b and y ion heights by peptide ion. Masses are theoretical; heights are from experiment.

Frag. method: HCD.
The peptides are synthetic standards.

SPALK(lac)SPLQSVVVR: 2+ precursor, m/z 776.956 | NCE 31
175.119:63 (y_1),185.092:48 (b_2),256.129:100 (b_3),274.187:64 (y_2),369.213:55 (b_4),373.256:7 (y_3),449.279:1 (y_8(2+)),472.324:5 (y_4),559.356:6 (y_5),569.329:32 (b_5),
592.854:1 (y_10(2+)),640.366:3 (b_12(2+)),656.361:20 (b_6),687.415:10 (y_6),733.440:1 (y_13(2+)),753.414:3 (b_7),800.499:6 (y_7),866.498:1 (b_8),897.552:56 (y_8),984.584:68 (y_9),
994.557:2 (b_9),1180.657:1 (b_11),1184.700:18 (y_10),1297.784:5 (y_11),1368.821:1 (y_12)

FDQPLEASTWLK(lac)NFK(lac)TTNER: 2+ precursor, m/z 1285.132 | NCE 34
175.119:39 (y_1),263.103:32 (b_2),304.162:16 (y_2),391.161:26 (b_3),418.204:25 (y_3),488.214:10 (b_4),519.252:37 (y_4),601.298:12 (b_5),620.300:55 (y_5),820.416:57 (y_6),
967.484:40 (y_7),1081.527:100 (y_8),1281.643:100 (y_9),1394.727:75 (y_10),1580.807:47 (y_11),1681.854:24 (y_12),1768.886:46 (y_13),1839.924:27 (y_14),1968.966:10 (y_15)

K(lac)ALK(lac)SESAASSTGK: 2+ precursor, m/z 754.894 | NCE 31
147.113:17 (y_1),204.134:13 (y_2),272.160:88 (b_2),305.182:10 (y_3),385.245:85 (b_3),392.214:11 (y_4),479.246:18 (y_5),480.256:5 (b_8(2+)),550.283:8 (y_6),562.775:5 (y_11(2+)),
585.361:13 (b_4),619.317:7 (y_12(2+)),621.320:18 (y_7),672.393:2 (b_5),708.352:25 (y_8),801.435:1 (b_6),837.395:17 (y_9),888.467:2 (b_7),924.427:100 (y_10),959.504:2 (b_8),
1124.543:55 (y_11),1237.627:35 (y_12),1308.664:12 (y_13)

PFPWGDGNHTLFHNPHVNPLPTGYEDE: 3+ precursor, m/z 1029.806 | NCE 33
148.060:18 (y_1),245.128:60 (b_2),263.087:25 (y_2),342.181:6 (b_3),810.315:100 (y_7),927.927:11 (b_16(2+)),977.461:9 (b_17(2+)),1020.452:11 (y_9),1034.482:25 (b_18(2+)),1083.009:7 (b_19(2+)),
1134.495:10 (y_10),1139.551:8 (b_20(2+)),1194.554:6 (y_21(2+)),1280.578:13 (y_23(2+)),1348.643:9 (b_24(2+)),1422.144:15 (y_25(2+)),1467.675:15 (y_13),1620.734:12 (b_14)